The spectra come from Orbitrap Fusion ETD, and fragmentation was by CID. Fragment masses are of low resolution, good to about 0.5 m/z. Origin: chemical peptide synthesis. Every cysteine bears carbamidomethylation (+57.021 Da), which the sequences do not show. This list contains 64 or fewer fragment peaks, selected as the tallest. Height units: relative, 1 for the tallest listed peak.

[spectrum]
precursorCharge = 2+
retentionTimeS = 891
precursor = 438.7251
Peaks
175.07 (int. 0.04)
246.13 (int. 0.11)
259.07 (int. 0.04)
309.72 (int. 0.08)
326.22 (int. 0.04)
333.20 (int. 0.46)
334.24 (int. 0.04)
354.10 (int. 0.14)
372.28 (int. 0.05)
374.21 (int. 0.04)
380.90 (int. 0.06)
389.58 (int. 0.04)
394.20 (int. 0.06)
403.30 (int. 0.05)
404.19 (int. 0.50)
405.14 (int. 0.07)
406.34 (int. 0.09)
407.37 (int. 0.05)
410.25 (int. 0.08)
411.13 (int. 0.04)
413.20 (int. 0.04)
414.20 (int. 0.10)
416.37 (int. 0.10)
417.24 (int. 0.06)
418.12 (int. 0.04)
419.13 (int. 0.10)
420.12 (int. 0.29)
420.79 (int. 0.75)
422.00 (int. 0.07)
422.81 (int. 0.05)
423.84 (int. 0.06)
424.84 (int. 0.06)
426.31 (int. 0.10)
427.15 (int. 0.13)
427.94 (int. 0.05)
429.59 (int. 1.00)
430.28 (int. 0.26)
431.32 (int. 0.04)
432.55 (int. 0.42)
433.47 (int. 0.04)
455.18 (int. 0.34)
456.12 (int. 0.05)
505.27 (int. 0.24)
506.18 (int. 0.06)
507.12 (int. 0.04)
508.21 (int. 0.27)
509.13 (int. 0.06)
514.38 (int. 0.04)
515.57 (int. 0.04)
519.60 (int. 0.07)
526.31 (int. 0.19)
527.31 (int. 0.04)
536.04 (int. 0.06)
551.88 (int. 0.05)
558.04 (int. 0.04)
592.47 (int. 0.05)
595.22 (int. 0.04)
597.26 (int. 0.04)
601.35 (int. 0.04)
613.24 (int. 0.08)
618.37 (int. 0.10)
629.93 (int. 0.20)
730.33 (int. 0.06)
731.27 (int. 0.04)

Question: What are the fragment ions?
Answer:
- y1, 175.07
- y2, 246.13
- b2, 259.07
- y6^2+, 309.72
- y3, 333.20
- b3-H2O, 354.10
- b3, 372.28
- y4, 404.19
- y4 M+1, 405.14
- precursor-H2O^2+, 429.59
- b4-H2O, 455.18
- b4-H2O M+1, 456.12
- y5, 505.27
- y5 M+1, 506.18
- b5-H2O, 526.31
- b5-H2O M+1, 527.31
- y6-NH3, 601.35
- b6-H2O, 613.24
- y6, 618.37
- y7-NH3, 730.33

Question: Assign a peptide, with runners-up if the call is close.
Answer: EELTASAR (99%)

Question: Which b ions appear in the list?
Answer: b2 and b3.

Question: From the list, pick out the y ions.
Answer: y1, y2, y3, y4, y5 and y6.

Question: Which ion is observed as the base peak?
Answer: Identity of m/z 429.59: precursor-H2O^2+ - the whole peptide after loss of water.